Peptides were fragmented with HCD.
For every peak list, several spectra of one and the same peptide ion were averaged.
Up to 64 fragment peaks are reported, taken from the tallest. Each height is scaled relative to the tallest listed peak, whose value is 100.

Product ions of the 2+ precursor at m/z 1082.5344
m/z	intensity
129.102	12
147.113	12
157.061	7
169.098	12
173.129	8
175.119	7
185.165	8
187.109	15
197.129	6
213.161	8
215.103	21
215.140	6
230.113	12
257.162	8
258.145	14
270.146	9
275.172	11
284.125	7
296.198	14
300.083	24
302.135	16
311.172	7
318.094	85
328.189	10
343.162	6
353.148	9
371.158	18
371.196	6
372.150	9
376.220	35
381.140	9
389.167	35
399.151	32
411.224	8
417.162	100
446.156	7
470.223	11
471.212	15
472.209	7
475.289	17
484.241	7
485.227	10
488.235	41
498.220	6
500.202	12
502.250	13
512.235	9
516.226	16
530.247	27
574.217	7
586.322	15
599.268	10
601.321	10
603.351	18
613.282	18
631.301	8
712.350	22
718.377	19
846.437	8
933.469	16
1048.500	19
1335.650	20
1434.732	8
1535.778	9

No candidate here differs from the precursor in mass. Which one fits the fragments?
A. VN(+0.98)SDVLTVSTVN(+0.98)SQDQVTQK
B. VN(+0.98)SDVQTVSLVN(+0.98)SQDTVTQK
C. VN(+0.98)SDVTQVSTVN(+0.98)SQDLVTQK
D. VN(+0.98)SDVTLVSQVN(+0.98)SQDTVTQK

The answer is VN(+0.98)SDVLTVSTVN(+0.98)SQDQVTQK, option A. Match counts for b and y ions: 16 for A, 8 for B, 8 for C and 10 for D.

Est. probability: 99%
Assigned peaks:
mz,ion
129.10,y_1-H2O
147.11,y_1
185.17,internal VL-CO
187.11,a_2
197.13,internal LT-H2O
213.16,internal VL
215.10,b_2
215.14,internal LT
230.11,internal TQ
257.16,y_2-H2O
258.15,y_2-NH3
275.17,y_2
284.13,b_3-H2O
300.08,internal N(+0.98)SD-H2O
302.14,b_3
318.09,internal N(+0.98)SD
328.19,internal DVL
343.16,internal DQV
372.15,internal QDQ
376.22,y_3
389.17,a_4
399.15,b_4-H2O
417.16,b_4
446.16,internal N(+0.98)SQD
475.29,y_4
488.24,a_5
498.22,b_5-H2O
516.23,b_5
586.32,y_5-NH3
603.35,y_5
712.35,b_7-H2O
718.38,y_6
846.44,y_7
933.47,y_8
1048.50,y_9
1335.65,y_12
1434.73,y_13
1535.78,y_14